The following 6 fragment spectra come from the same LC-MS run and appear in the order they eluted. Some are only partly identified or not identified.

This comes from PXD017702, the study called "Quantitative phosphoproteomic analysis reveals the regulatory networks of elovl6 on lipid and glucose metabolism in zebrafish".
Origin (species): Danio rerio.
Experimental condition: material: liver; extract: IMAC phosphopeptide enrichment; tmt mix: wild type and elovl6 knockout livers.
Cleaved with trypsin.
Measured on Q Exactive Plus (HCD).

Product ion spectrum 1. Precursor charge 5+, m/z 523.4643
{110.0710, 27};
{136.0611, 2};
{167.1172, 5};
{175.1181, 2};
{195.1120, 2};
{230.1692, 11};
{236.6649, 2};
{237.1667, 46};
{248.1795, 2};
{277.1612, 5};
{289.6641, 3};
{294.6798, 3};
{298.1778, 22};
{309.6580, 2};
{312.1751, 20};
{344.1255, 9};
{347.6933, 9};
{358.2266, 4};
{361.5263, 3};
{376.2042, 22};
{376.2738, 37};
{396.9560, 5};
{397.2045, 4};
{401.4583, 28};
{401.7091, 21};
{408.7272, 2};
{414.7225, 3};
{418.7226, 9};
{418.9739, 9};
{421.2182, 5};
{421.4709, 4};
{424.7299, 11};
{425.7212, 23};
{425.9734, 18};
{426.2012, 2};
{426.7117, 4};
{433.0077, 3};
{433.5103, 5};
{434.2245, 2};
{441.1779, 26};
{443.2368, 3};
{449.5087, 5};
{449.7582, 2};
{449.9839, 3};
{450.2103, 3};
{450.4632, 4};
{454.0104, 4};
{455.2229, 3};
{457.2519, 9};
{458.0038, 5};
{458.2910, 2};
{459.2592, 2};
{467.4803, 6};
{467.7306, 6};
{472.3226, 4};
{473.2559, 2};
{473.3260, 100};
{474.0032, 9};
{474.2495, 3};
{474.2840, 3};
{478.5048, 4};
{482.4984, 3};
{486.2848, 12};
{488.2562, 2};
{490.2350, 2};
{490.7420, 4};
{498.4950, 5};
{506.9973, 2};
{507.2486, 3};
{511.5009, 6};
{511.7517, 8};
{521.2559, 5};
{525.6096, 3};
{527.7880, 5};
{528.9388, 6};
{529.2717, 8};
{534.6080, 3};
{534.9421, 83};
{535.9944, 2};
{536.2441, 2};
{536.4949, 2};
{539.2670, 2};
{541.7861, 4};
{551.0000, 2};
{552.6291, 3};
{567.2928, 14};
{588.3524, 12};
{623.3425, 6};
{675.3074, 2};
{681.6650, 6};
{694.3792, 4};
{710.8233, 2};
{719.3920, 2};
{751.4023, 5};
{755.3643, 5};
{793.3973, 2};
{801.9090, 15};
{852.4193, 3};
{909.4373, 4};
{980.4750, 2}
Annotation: y(1) 376.2738; y(2) 473.3260; y(2)++ 237.1667; y(3) 588.3524; y(3)++ 294.6798; y(4) 719.3920; y(5)++ 408.7272; y(6)++ 457.2519; b(1) 358.2266; b(2) 486.2848; b(3) 623.3425; b(3)++ 312.1751; b(4) 694.3792; b(4)++ 347.6933; b(5) 751.4023; b(5)++ 376.2042; b(6)++ 424.7299; b(7)++ 473.2559; b(8)++ 541.7861; b(8)+++ 361.5263; b(11)+++ 488.2562; b(13)-H3PO4++ 801.9090; a(2) 458.2910; internal PP-CO 167.1172; internal PP 195.1120; internal PMD 344.1255; internal PPMD 441.1779; immonium H 110.0710; intact tag 230.1692
Likeliest peptide: (+229.16)-QQHAGPPHSHRGT(+79.97)PPMDPK(+229.16)
Assignment confidence: 70%
Alternatives: (+229.16)-QQHAGPPHS(+79.97)HRGTPPMDPK(+229.16) (30%)
Localization is not certain.
From protein: Proline-rich coiled-coil 2A (prrc2a, A0A2R8PXX5)

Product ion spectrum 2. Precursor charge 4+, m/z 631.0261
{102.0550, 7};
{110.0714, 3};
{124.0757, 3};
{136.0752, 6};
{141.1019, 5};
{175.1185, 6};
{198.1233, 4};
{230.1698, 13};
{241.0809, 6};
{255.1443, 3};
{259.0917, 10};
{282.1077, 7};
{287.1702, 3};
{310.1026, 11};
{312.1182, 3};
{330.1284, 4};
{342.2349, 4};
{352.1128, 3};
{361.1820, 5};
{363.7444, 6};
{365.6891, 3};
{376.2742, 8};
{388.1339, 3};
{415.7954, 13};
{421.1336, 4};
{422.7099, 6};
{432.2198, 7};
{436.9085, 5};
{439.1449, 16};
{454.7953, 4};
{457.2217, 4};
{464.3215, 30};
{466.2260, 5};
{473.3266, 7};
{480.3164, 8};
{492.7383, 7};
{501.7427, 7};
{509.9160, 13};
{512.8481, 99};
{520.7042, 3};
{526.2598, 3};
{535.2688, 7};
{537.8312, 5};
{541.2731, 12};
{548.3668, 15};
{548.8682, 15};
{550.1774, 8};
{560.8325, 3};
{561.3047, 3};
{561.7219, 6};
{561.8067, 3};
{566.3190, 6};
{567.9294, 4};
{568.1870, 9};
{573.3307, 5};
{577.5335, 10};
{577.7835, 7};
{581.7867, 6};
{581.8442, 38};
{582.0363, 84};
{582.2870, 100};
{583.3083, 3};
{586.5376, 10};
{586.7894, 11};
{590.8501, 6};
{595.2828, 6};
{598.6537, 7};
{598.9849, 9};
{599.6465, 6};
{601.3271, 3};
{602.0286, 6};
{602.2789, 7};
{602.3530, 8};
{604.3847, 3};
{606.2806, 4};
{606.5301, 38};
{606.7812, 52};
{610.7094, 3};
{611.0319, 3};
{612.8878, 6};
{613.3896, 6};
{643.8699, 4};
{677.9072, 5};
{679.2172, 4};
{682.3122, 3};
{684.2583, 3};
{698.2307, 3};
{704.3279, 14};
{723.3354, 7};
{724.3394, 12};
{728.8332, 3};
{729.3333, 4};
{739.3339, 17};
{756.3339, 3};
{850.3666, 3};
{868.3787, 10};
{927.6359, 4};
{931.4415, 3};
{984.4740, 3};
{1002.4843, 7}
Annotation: y(1) 175.1185; y(3) 361.1820; y(4) 432.2198; y(5) 595.2828; y(6) 682.3122; y(7) 739.3339; y(8) 868.3787; b(3) 601.3271; b(4)++ 365.6891; b(5)++ 422.7099; b(6) 931.4415; b(6)++ 466.2260; b(7) 1002.4843; b(7)++ 501.7427; y(8)-H2O 850.3666; b(6)-H2O++ 457.2217; b(7)-H2O 984.4740; b(7)-H2O++ 492.7383; b(13)-H3PO4++ 728.8332; a(3) 573.3307; precursor-H3PO4++++ 606.5301; immonium E 102.0550; immonium H 110.0714; immonium Y 136.0752; intact tag 230.1698; precursor-H3PO4++++ iso1 606.7812; b(13)-H3PO4++ iso1 729.3333
Likeliest peptide: (+229.16)-FSHENSAPSS(+79.97)GGSVEGSYAGER
Assignment confidence: 35%
Alternatives: (+229.16)-FSHENSAPS(+79.97)SGGSVEGSYAGER (30%); (+229.16)-FSHENSAPSSGGS(+79.97)VEGSYAGER (30%)
Localization is not certain.
From protein: Pyridoxal-dependent decarboxylase domain-containing protein 1 (pdxdc1, Q66HY8)

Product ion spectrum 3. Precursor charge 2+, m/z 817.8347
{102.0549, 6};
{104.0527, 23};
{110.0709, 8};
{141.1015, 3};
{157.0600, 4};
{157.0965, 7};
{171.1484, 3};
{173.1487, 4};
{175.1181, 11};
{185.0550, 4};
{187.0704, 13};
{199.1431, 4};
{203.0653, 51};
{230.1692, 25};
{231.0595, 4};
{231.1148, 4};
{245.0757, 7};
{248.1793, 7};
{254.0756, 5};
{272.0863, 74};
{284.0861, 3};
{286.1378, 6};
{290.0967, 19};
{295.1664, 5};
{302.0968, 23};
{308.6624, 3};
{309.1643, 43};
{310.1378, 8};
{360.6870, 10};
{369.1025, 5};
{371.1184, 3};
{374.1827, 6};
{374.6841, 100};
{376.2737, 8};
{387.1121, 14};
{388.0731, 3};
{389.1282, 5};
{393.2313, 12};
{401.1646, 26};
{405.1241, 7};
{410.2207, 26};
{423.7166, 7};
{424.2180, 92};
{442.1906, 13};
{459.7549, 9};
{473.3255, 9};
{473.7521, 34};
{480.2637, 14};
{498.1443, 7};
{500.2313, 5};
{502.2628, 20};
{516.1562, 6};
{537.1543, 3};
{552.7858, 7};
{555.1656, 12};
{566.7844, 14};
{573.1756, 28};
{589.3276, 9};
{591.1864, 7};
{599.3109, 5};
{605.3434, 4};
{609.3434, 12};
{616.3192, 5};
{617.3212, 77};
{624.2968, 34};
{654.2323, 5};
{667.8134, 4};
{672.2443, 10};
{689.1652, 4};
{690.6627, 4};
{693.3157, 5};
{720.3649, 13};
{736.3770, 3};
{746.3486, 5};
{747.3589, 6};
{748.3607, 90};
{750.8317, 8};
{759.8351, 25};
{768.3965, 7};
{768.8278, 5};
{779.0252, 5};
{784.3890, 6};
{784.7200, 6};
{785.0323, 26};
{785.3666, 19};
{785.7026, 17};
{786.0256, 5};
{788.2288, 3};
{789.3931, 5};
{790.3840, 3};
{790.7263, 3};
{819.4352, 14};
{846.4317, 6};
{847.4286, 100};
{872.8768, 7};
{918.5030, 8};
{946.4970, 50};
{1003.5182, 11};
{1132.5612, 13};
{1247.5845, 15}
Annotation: y(3) 388.0731; y(6) 689.1652; y(7) 788.2288; b(1) 393.2313; b(2) 480.2637; b(3) 617.3212; b(4) 748.3607; b(5) 847.4286; b(6) 946.4970; b(6)++ 473.7521; b(7) 1003.5182; b(7)++ 502.2628; b(8) 1132.5612; b(8)++ 566.7844; b(9) 1247.5845; b(9)++ 624.2968; b(10)++ 667.8134; y(2)-H3PO4 203.0653; y(3)-H3PO4 290.0967; y(4)-H3PO4 405.1241; y(6)-H3PO4 591.1864; b(3)-H2O 599.3109; a(3) 589.3276; a(4) 720.3649; a(5) 819.4352; a(6) 918.5030; internal VG 157.0965; internal VV-CO 171.1484; internal GE 187.0704; internal VV 199.1431; internal MV 231.1148; internal ED 245.0757; internal GED-H2O 284.0861; internal VGE 286.1378; internal GED 302.0968; internal GEDS 389.1282; internal VGED 401.1646; immonium E 102.0549; immonium M 104.0527; immonium H 110.0709; intact tag 230.1692
Likeliest peptide: (+229.16)-YSHMVVGEDSS(+79.97)D
Assignment confidence: 99%
Chemical formula: C62[13C]4H101N15[15N]O28PS | Theoretical neutral mass: 1633.6534 Da | Precursor mass error: +0.9 ppm | Bonds covered: 10 of 11 | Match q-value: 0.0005 | From protein: Glycerol-3-phosphate acyltransferase 3-like (agpat9l, A3KGT9)

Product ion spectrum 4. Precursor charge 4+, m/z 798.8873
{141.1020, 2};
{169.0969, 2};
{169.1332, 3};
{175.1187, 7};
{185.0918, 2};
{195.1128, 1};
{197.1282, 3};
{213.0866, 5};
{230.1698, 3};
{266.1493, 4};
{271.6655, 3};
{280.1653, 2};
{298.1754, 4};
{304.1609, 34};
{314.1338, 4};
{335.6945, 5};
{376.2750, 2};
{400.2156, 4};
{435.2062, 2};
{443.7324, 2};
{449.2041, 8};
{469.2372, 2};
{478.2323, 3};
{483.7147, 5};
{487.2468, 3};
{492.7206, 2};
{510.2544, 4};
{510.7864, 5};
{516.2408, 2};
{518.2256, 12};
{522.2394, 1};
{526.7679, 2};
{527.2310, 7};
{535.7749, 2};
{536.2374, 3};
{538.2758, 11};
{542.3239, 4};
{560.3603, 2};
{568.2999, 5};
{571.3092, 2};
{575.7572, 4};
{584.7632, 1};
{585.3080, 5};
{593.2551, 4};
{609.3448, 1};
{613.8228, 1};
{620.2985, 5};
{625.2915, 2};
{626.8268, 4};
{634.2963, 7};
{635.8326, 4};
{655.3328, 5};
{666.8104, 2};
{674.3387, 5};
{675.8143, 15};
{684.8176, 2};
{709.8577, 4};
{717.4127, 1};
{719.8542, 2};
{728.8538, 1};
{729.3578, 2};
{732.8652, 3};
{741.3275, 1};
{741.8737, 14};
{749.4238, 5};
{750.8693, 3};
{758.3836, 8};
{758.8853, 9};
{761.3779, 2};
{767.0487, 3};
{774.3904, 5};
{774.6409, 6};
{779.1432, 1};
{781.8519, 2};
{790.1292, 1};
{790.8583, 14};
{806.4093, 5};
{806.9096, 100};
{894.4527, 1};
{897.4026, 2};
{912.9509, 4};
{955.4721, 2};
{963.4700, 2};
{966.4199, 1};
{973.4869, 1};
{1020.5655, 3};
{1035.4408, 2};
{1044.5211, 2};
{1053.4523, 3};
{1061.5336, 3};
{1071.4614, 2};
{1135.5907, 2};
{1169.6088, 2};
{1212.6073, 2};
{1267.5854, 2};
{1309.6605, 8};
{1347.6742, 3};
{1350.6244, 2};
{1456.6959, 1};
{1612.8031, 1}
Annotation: y(1) 175.1187; y(2) 304.1609; y(4) 516.2408; y(6) 1020.5655; y(6)++ 510.7864; y(7) 1135.5907; y(7)++ 568.2999; y(9) 1347.6742; y(9)++ 674.3387; y(10)++ 709.8577; y(11)++ 758.3836; y(12) 1612.8031; y(12)++ 806.9096; y(12)+++ 538.2758; y(14)++ 912.9509; y(15)++ 963.4700; y(17)++ 1061.5336; b(5) 897.4026; b(5)++ 449.2041; b(6)++ 492.7206; b(7) 1071.4614; b(7)++ 536.2374; b(8)++ 584.7632; b(9) 1267.5854; b(9)++ 634.2963; b(10)++ 684.8176; b(12)++ 790.8583; b(3)-H3PO4 542.3239; b(3)-H3PO4++ 271.6655; b(4)-H3PO4++ 335.6945; b(5)-H3PO4++ 400.2156; b(6)-H2O 966.4199; b(6)-H3PO4++ 443.7324; b(6)-H2O++ 483.7147; b(7)-H3PO4 973.4869; b(7)-H2O 1053.4523; b(7)-H3PO4++ 487.2468; b(7)-H2O++ 527.2310; b(8)-H3PO4++ 535.7749; b(8)-H2O++ 575.7572; b(9)-H3PO4 1169.6088; b(9)-H3PO4++ 585.3080; b(9)-H2O++ 625.2915; b(10)-H2O 1350.6244; b(10)-H3PO4++ 635.8326; b(10)-H2O++ 675.8143; b(12)-H3PO4++ 741.8737; b(12)-H2O++ 781.8519; precursor-H3PO4++++ 774.3904; internal PA-CO 141.1020; internal PA 169.0969; internal PV-CO 169.1332; internal SP 185.0918; internal PP 195.1128; internal PV 197.1282; internal PD 213.0866; internal PPA 266.1493; internal PVT-H2O 280.1653; internal PVT 298.1754; internal TPD 314.1338; internal PDPPA 478.2323; internal PVTPD 510.2544; internal PPAPDD 593.2551; internal DK(+229.16)FP 717.4127; intact tag 230.1698; y(11)++ iso1 758.8853; precursor-H3PO4++++ iso1 774.6409
Likeliest peptide: (+229.16)-RSS(+79.97)QESSPVTPDPPAPDDK(+229.16)FPDER
Assignment confidence: 50%
Alternatives: (+229.16)-RS(+79.97)SQESSPVTPDPPAPDDK(+229.16)FPDER (50%)
Localization is not certain.
From protein: Zinc finger FYVE domain-containing protein 16 isoform X1 (zfyve16, A0AC58GL23)

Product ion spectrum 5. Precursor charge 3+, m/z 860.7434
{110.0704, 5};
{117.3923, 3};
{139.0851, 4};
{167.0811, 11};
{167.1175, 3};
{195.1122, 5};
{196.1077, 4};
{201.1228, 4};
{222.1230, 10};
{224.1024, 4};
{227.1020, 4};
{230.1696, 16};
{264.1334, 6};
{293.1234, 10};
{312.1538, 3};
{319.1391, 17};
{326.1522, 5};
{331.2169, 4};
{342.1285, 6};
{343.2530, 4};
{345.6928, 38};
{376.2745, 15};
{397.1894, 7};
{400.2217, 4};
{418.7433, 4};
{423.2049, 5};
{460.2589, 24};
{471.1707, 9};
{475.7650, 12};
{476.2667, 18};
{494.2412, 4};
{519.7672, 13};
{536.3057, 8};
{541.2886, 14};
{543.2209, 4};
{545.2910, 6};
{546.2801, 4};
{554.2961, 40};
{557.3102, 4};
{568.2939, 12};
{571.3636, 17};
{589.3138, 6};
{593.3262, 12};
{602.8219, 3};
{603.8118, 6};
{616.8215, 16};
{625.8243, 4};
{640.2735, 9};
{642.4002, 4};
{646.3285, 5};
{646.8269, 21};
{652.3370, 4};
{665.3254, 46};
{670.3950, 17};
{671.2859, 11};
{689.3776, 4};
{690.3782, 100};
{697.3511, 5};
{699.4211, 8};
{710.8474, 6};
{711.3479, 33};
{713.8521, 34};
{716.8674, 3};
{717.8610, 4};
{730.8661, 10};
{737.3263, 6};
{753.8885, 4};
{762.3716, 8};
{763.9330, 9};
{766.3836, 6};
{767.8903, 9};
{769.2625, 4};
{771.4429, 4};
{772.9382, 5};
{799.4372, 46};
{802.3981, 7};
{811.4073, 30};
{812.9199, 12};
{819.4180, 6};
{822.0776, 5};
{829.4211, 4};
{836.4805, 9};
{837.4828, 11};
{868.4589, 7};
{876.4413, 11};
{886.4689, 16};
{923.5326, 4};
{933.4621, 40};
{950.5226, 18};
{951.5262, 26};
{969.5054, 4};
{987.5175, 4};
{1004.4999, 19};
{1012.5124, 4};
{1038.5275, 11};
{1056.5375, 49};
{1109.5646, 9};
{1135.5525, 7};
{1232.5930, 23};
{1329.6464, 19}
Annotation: y(1) 376.2745; y(2) 536.3057; y(3) 593.3262; y(4) 690.3782; y(4)++ 345.6928; y(5) 819.4180; y(6) 876.4413; y(7) 933.4621; y(8) 1004.4999; y(10) 1232.5930; y(11) 1329.6464; y(11)++ 665.3254; y(12)++ 713.8521; b(1) 331.2169; b(2) 460.2589; b(3) 557.3102; b(4) 670.3950; b(5) 799.4372; b(6) 886.4689; b(7) 987.5175; y(5)-NH3 802.3981; y(8)-NH3++ 494.2412; b(6)-H2O 868.4589; b(7)-H2O 969.5054; b(8)-H3PO4 1056.5375; a(4) 642.4002; a(5) 771.4429; internal PP-CO 167.1175; internal PP 195.1122; internal EP 227.1020; internal PPM 326.1522; internal PPMA 397.1894; internal PPPM 423.2049; internal PMAGGE 543.2209; intact tag 230.1696
Likeliest peptide: (+229.16)-TEPIESTS(+79.97)PPPMAGGEPGC(+57.02)K(+229.16)
Assignment confidence: 98%
Chemical formula: C101[13C]8H177N24[15N]2O39PS2 | Theoretical neutral mass: 2579.2054 Da | Precursor mass error: +1.1 ppm | Bonds covered: 18 of 19 | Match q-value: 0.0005 | From protein: Nuclear receptor coactivator 2 (ncoa2, Q98TW1)

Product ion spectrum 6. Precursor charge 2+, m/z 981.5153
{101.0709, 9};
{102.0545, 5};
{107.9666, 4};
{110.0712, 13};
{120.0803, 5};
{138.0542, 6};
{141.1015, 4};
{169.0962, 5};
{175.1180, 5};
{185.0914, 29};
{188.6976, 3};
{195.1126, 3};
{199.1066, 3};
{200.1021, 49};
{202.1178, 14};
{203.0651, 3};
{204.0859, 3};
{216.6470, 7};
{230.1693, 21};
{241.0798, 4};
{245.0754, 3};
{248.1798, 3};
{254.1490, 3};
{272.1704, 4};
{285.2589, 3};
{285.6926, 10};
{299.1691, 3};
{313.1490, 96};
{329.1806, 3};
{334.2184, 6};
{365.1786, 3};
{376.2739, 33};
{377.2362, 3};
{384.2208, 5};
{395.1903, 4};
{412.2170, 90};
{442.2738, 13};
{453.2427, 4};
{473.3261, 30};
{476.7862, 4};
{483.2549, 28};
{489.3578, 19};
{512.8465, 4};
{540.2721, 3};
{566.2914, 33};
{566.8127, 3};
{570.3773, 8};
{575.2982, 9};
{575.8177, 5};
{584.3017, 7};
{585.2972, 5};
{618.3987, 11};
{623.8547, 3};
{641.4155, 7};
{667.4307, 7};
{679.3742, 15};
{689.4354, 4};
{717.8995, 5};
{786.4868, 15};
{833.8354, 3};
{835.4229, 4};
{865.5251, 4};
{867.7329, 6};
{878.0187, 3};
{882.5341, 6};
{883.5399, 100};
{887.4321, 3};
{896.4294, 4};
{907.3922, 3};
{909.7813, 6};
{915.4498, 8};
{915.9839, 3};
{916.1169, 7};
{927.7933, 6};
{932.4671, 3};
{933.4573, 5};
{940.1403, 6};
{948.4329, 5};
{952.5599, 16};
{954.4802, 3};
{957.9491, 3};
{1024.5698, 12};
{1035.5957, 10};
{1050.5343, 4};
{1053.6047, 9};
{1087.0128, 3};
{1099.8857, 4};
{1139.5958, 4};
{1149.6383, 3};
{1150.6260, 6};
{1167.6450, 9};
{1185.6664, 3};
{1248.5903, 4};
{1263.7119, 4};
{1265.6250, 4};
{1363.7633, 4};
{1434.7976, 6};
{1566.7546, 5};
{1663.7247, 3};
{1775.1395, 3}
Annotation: y(1) 376.2739; y(2) 489.3578; y(3) 618.3987; y(4) 689.4354; y(5) 786.4868; y(6) 883.5399; y(7) 1050.5343; y(9) 1265.6250; b(2) 185.0914; b(3) 313.1490; b(4) 412.2170; b(5) 483.2549; b(6) 584.3017; y(6)-H2O 865.5251; y(7)-H3PO4 952.5599; y(8)-H3PO4 1053.6047; y(9)-H3PO4 1167.6450; y(9)-NH3 1248.5903; y(15)-H2O++ 915.9839; b(4)-NH3 395.1903; b(6)-H2O 566.2914; b(7)-H2O 679.3742; a(4) 384.2208; internal PA-CO 141.1015; internal PA 169.0962; internal PP 195.1126; internal AQ 200.1021; internal AQV 299.1691; internal TLN 329.1806; immonium Q 101.0709; immonium E 102.0545; intact tag 230.1693
Likeliest peptide: (+42.01)-AAQVATLNTS(+79.97)PPAELK(+229.16)
Assignment confidence: 99%
Chemical formula: C80[13C]4H142N20[15N]O30P | Theoretical neutral mass: 1961.0074 Da | Precursor mass error: +4.4 ppm | Bonds covered: 13 of 15 | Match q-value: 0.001 | From protein: AT-rich interactive domain-containing protein 1A (arid1ab, A0A8M9PSC1)